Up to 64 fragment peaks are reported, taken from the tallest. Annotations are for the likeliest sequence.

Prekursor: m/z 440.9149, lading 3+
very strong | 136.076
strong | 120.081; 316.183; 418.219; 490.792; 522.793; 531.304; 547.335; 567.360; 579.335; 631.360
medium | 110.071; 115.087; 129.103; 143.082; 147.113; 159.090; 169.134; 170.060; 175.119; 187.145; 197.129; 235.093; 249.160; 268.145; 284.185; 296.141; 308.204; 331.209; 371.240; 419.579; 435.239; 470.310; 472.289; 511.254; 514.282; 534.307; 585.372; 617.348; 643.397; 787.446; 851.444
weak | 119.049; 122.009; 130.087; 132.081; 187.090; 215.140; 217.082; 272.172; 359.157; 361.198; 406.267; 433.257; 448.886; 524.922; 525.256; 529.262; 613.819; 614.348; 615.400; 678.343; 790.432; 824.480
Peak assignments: 175.12 [y1]; 361.20 [y2]; 418.22 [y3]; 531.30 [y4]; 678.34 [y5]; 522.79 [y8 2+]; 579.34 [y9 2+]; 433.26 [b3]; 643.40 [b5]; 790.43 [b6]; 514.28 [y4-NH3]; 824.48 [y7-CH4SO]; 490.79 [y8-CH4SO 2+]; 547.34 [y9-CH4SO 2+]; 249.16 [a2]; 615.40 [a5]; 419.58 [parent-CH4SO 3+]; 435.24 [parent-NH3 3+]; 136.08 [immonium Y]; 159.09 [immonium W]
Leading candidate: YIRPLM[Oxidation]LGWR
P(correct): 0.99
Close rivals: n/a
Modified residues: oxidation on M6
Elemental formula: C62H97N17O13S
Mass error: +4.3 ppm
Backbone bonds with an ion: 8 of 9
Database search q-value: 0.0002
Organism: Rattus norvegicus
Precursor neutral mass: 1319.723 Da
Likely co-fragmented peptide: AADTIGYPVM[Oxidation]IR (3+), giving 143.08 [b2]; 359.16 [b4]; 529.26 [b6]; 534.31 [y4]; 631.36 [y5]; 851.44 [y7]

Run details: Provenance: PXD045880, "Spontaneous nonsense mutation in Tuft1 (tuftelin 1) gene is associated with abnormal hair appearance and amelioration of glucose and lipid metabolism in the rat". The specimen is from Rattus norvegicus. The sample: strain: BXH6 recombinant inbred; material: liver; genotype: Tuft1 nonsense mutant. Proteins were digested with trypsin. Instrument: Orbitrap Exploris 480; fragmentation: HCD.